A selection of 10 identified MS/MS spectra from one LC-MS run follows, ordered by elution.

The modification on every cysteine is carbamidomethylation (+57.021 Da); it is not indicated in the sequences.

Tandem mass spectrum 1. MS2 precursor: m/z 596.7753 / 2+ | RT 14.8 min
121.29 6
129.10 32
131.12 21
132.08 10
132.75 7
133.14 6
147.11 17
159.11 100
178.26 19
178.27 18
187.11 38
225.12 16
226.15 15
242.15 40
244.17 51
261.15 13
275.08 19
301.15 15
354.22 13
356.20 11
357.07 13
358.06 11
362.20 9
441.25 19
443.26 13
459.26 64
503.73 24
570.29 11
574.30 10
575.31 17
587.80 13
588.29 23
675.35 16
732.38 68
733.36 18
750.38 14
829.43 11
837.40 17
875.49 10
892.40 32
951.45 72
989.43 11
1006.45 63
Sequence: SVNCGTMAQPK
How sure: 99%
Marked peaks: 147.11 = y1; 244.17 = y2; 443.26 = y4; 574.30 = y5; 675.35 = y6; 732.38 = y7; 892.40 = y8; 1006.45 = y9; 503.73 = y9^2; 187.11 = b2; 301.15 = b3; 129.10 = y1-18; 226.15 = y2-18; 354.22 = y3-18; 989.43 = y9-17; 159.11 = a2; 275.08 = NC internal

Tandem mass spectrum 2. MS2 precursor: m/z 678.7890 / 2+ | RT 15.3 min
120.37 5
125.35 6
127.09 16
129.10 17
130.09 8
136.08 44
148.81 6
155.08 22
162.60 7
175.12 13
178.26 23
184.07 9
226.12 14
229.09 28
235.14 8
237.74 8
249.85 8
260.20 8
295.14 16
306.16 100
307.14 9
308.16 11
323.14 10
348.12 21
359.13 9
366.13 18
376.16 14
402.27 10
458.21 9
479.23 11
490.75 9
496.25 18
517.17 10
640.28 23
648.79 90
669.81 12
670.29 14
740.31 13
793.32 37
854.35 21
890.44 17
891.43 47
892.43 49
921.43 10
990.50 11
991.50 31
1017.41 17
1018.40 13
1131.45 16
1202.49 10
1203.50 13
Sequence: GPANYNTCTACK
How sure: 99%
Marked peaks: 307.14 = y2; 479.23 = y4; 740.31 = y6; 854.35 = y7; 1017.41 = y8; 1131.45 = y9; 1202.49 = y10; 155.08 = b2; 226.12 = b3; 129.10 = y1-18; 130.09 = y1-17; 323.14 = b4-17; 127.09 = a2; 136.08 = immonium Y; 1203.50 = y10 M+1

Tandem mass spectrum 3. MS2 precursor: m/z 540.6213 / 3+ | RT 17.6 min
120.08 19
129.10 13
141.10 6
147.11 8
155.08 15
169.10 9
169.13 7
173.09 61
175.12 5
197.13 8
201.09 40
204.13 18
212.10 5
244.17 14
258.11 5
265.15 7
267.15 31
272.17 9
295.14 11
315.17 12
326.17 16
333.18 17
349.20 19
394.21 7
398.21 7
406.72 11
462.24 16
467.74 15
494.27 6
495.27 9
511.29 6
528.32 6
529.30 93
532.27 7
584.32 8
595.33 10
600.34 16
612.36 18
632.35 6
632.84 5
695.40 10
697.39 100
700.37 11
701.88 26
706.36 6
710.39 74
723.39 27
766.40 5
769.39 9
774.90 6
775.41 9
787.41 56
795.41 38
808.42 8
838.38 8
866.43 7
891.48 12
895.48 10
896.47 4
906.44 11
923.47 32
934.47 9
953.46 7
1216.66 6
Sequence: AEGVRAPNQPAPVEGK
How sure: 99%
Marked peaks: 147.11 = y1; 204.13 = y2; 333.18 = y3; 529.30 = y5; 265.15 = y5^2; 600.34 = y6; 697.39 = y7; 349.20 = y7^2; 632.35 = y12^2; 710.39 = y14^2; 201.09 = b2; 258.11 = b3; 584.32 = b6; 795.41 = b8; 398.21 = b8^2; 923.47 = b9; 462.24 = b9^2; 129.10 = y1-18; 315.17 = y3-18; 511.29 = y5-18; 808.42 = y8-17; 701.88 = y14-17^2; 766.40 = y15-17^2; 495.27 = b5-18; 906.44 = b9-17; 173.09 = a2; 895.48 = a9; 141.10 = AP-28 internal; 169.10 = AP internal; 169.13 = PV-28 internal; 197.13 = PV internal; 212.10 = PN internal; 326.17 = PVE internal; 394.21 = QPAP internal
Probably co-isolated: FFSGDRGAPK/2 at m/z 541.27, with 244.17 = y2; 295.14 = b2; 528.32 = y5; 700.37 = y7; 787.41 = y8; 934.47 = y9

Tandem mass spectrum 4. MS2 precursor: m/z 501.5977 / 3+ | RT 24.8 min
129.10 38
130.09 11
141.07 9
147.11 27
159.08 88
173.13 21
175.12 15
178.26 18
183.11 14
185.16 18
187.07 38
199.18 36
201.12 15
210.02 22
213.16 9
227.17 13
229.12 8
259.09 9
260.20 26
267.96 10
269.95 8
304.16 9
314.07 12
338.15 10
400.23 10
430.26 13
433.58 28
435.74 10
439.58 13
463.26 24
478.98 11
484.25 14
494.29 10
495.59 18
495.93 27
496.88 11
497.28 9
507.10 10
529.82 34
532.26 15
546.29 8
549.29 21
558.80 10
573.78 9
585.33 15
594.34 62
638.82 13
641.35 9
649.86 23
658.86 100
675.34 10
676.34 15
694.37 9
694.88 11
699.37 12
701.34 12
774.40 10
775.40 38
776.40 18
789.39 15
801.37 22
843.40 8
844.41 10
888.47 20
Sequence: DAEEAKRVESQLK
How sure: 99%
Marked peaks: 147.11 = y1; 260.20 = y2; 430.26 = y7^2; 494.29 = y8^2; 529.82 = y9^2; 594.34 = y10^2; 658.86 = y11^2; 439.58 = y11^3; 463.26 = y12^3; 187.07 = b2; 129.10 = y1-18; 130.09 = y1-17; 585.33 = y10-18^2; 649.86 = y11-18^2; 159.08 = a2; 495.93 = p-17^3; 201.12 = VE-28 internal; 229.12 = VE internal; 259.09 = EE internal

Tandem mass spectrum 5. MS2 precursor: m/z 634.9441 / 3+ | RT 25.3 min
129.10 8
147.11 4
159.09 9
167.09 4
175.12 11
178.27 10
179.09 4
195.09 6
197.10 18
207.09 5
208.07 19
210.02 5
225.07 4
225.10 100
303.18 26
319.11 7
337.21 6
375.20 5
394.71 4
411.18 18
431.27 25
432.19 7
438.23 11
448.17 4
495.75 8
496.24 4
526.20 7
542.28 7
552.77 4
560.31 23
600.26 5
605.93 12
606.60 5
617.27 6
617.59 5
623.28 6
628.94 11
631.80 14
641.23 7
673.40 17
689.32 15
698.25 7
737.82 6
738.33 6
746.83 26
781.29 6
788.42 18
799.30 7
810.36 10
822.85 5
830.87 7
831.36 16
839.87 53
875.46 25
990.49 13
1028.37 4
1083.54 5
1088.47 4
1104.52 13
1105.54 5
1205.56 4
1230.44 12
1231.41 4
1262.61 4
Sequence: SHWDDGTNDSDLEKGAR
How sure: 99%
Marked peaks: 175.12 = y1; 303.18 = y3; 431.27 = y4; 560.31 = y5; 673.40 = y6; 337.21 = y6^2; 788.42 = y7; 394.71 = y7^2; 875.46 = y8; 438.23 = y8^2; 990.49 = y9; 495.75 = y9^2; 1104.52 = y10; 552.77 = y10^2; 1205.56 = y11; 1262.61 = y12; 631.80 = y12^2; 689.32 = y13^2; 746.83 = y14^2; 839.87 = y15^2; 605.93 = y16^3; 225.10 = b2; 411.18 = b3; 526.20 = b4; 641.23 = b5; 698.25 = b6; 799.30 = b7; 1028.37 = b9; 1230.44 = b11; 623.28 = y12-17^2; 737.82 = y14-18^2; 738.33 = y14-17^2; 830.87 = y15-18^2; 831.36 = y15-17^2; 207.09 = b2-18; 781.29 = b7-18; 448.17 = b8-18^2; 197.10 = a2; 628.94 = p-18^3; 159.09 = immonium W

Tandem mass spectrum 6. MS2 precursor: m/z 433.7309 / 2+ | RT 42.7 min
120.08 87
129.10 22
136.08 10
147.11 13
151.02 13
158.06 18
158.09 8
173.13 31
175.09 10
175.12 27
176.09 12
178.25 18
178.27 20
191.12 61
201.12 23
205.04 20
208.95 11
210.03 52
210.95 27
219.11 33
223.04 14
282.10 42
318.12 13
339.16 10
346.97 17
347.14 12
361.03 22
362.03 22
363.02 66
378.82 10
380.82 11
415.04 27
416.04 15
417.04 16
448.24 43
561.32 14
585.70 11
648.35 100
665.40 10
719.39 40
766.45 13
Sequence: FASILCR
How sure: 98%
Marked peaks: 175.12 = y1; 448.24 = y3; 561.32 = y4; 648.35 = y5; 719.39 = y6; 219.11 = b2; 158.09 = y1-17; 318.12 = y2-17; 191.12 = a2; 173.13 = SI-28 internal; 201.12 = SI internal; 120.08 = immonium F

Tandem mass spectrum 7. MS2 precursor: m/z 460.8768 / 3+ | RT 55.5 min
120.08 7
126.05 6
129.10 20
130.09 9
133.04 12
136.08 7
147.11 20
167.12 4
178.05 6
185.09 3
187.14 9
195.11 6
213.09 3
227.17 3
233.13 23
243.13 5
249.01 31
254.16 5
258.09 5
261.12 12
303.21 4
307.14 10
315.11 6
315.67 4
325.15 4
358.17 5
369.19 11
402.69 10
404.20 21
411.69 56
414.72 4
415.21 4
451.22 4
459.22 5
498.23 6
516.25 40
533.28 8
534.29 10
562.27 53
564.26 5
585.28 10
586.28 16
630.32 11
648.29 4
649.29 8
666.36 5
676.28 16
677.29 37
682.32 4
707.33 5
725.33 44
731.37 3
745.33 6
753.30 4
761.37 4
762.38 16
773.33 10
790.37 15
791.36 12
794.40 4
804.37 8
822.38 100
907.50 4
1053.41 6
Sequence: EVLEDFAEDGEK
How sure: 90%
Marked peaks: 147.11 = y1; 648.29 = y6; 586.28 = b5; 804.37 = b7; 129.10 = y1-18; 130.09 = y1-17; 120.08 = immonium F

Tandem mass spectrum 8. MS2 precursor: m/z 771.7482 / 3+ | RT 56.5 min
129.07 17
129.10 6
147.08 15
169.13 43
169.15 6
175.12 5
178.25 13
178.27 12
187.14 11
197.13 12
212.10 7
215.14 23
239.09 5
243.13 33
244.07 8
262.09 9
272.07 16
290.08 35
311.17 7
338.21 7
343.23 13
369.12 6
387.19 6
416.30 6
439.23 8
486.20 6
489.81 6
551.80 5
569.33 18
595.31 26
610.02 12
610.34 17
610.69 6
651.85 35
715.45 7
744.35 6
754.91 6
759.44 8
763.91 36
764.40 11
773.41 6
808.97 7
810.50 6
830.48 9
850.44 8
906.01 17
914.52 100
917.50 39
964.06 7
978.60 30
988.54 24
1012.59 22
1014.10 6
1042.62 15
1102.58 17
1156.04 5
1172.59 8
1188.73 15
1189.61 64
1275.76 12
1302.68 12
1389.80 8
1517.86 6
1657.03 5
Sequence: ECPVPNVQNSPIPAKLPEPVK
How sure: 99%
Marked peaks: 343.23 = y3; 569.33 = y5; 810.50 = y7; 978.60 = y9; 489.81 = y9^2; 1188.73 = y11; 1275.76 = y12; 1389.80 = y13; 1517.86 = y14; 759.44 = y14^2; 808.97 = y15^2; 914.52 = y17^2; 964.06 = y18^2; 1012.59 = y19^2; 290.08 = b2; 486.20 = b4; 129.10 = y1-18; 906.01 = y17-17^2; 272.07 = b2-18; 369.12 = b3-18; 262.09 = a2; 311.17 = VPN internal; 439.23 = PNVQ internal

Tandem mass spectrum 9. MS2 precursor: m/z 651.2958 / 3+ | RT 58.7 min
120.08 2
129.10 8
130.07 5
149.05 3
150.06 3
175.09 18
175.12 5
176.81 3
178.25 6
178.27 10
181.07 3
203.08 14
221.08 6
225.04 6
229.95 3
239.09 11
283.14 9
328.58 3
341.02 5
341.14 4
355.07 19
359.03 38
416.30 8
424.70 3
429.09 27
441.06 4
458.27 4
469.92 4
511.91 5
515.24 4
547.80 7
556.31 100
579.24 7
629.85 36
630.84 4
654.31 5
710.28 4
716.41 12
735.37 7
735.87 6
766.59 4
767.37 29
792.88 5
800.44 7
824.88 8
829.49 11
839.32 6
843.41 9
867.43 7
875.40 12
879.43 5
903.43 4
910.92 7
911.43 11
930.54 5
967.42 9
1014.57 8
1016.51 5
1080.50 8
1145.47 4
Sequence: MATDPENIIKEMPM(+15.99)CR
How sure: 95%
Marked peaks: 175.12 = y1; 579.24 = y4; 710.28 = y5; 839.32 = y6; 967.42 = y7; 1080.50 = y8; 654.31 = y10^2; 767.37 = y12^2; 824.88 = y13^2; 875.40 = y14^2; 910.92 = y15^2; 203.08 = b2; 515.24 = y4-64; 1016.51 = y8-64; 792.88 = y13-64^2; 843.41 = y14-64^2; 175.09 = a2; 341.14 = PEN internal; 911.43 = y15^2 M+1

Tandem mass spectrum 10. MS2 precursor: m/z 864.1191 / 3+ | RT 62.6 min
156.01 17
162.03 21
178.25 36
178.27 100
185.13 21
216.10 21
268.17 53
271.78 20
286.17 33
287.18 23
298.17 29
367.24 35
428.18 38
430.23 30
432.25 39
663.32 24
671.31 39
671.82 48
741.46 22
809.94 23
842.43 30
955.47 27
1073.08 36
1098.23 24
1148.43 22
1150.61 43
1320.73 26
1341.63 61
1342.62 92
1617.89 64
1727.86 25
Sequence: QSTEPSIVMPSIGLSAEPPAPKEPK
How sure: 90%
Marked peaks: 432.25 = y8^2; 1150.61 = y11; 1320.73 = y13; 1617.89 = y16; 1073.08 = y21^2; 216.10 = b2; 842.43 = b8; 1727.86 = b17; 428.18 = b4-18; 955.47 = b9-18; 298.17 = PSI internal

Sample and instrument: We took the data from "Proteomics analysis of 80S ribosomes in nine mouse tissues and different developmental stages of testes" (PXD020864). The sample was taken from Mus musculus. The study profiles the protein composition of 80S monosomes purified from nine adult mouse tissues to look for tissue-specific ribosome heterogeneity. It also profiles testes at 1, 2, 3 and 4 weeks after birth to follow ribosome composition during testis development. Sample conditions: material: brain; time: adult; extract: 80S ribosome (monosome) proteins. Digestion protease: trypsin. Instrument: Orbitrap Fusion Lumos, HCD.